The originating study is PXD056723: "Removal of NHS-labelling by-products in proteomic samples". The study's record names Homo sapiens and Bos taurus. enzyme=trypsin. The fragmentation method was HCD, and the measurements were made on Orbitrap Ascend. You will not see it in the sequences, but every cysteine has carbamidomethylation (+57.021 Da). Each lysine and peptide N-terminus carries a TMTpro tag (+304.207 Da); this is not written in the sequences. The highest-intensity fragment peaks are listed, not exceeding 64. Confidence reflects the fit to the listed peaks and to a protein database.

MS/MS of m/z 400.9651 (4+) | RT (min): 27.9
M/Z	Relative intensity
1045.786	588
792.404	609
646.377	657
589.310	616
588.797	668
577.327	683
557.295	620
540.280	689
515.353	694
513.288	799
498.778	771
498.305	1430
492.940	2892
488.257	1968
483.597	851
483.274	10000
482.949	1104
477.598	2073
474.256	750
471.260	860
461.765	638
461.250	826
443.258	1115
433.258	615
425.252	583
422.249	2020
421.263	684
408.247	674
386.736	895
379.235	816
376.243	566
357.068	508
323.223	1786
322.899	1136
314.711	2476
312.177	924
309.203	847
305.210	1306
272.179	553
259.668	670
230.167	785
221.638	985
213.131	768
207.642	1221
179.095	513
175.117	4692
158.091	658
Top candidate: GRVPEM[Oxidation]ADLHR (very high)
Modifications: oxidation on M6
Formula: C61[13C]7H114N20[15N]2O20S
Calculated mass: 1599.8476 Da
Explained intensity: 24%
Precursor neutral mass: 1599.831 Da
Explained peaks: 175.117 (y1) | 422.249 (b5^2+) | 305.210 (intact tag) | 312.177 (y2) | 309.203 (b3^2+) | 213.131 (y3^2+) | 540.280 (y4) | 259.668 (b2^2+) | 588.797 (b8^2+) | 158.091 (y1-NH3) | 425.252 (y3)